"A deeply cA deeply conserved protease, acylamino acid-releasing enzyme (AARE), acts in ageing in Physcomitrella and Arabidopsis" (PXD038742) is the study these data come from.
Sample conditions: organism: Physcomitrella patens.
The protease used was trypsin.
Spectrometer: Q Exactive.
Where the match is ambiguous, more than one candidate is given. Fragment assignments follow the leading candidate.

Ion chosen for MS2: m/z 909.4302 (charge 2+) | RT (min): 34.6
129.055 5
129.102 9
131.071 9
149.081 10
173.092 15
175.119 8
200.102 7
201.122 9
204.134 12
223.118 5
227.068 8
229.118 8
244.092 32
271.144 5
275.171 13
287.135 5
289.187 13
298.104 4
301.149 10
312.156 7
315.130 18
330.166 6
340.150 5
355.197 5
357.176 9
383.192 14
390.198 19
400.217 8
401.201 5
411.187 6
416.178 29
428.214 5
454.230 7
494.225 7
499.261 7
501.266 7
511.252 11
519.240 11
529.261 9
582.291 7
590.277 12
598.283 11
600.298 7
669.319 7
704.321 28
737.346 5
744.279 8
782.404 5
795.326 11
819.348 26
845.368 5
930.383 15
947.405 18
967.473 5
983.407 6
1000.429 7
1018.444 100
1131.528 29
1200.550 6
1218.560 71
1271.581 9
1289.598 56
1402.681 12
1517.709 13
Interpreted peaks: 204.134 is y2 | 275.171 is y3 | 390.198 is y4 | 519.240 is y5 | 590.277 is y6 | 704.321 is y7 | 819.348 is y8 | 947.405 is y9 | 1018.444 is y10 | 1131.528 is y11 | 1218.560 is y12 | 1289.598 is y13 | 1402.681 is y14 | 1517.709 is y15 | 173.092 is b2 | 301.149 is b3 | 416.178 is b4 | 529.261 is b5 | 600.298 is b6 | 129.102 is y1-H2O | 930.383 is y9-NH3 | 1000.429 is y10-H2O | 1200.550 is y12-H2O | 1271.581 is y13-H2O | 511.252 is b5-H2O | 582.291 is b6-H2O | 669.319 is b7-H2O | 782.404 is b8-H2O | 501.266 is a5 | 200.102 is int AQ | 201.122 is int SI | 229.118 is int DL | 244.092 is int QD | 315.130 is int AQD | 357.176 is int QDL | 400.217 is int SIAQ | 428.214 is int AQDL
Match: TAQDLASIAQDNAEDAGK (prob. 99%)
Mods: none; Formula: C73H120N22O32; Calculated monoisotopic mass: 1816.8439 Da; Neutral mass: 1816.846 Da